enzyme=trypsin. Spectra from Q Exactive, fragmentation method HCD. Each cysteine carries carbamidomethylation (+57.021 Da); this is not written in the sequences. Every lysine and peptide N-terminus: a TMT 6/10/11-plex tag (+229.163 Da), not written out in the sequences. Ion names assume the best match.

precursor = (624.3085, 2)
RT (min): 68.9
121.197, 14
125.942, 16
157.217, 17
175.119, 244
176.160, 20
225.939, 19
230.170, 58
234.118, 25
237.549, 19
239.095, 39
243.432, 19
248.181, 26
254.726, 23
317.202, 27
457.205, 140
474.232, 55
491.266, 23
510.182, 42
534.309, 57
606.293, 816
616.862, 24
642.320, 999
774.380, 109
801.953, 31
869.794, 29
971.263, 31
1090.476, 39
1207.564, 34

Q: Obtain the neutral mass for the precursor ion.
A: First m/z − 1.00728, then × 2: 1246.602 Da.

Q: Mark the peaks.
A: 175.119 -> y1 +R; 474.232 -> y4 +PSD; 642.320 -> y6 +PA; 317.202 -> b1 +S; 491.266 -> b3 +SS; 606.293 -> b4 +D; 774.380 -> b6 +PA; 457.205 -> y4-NH3; 230.170 -> cleaved tag

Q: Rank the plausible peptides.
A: SSSDPAPSDR - 98%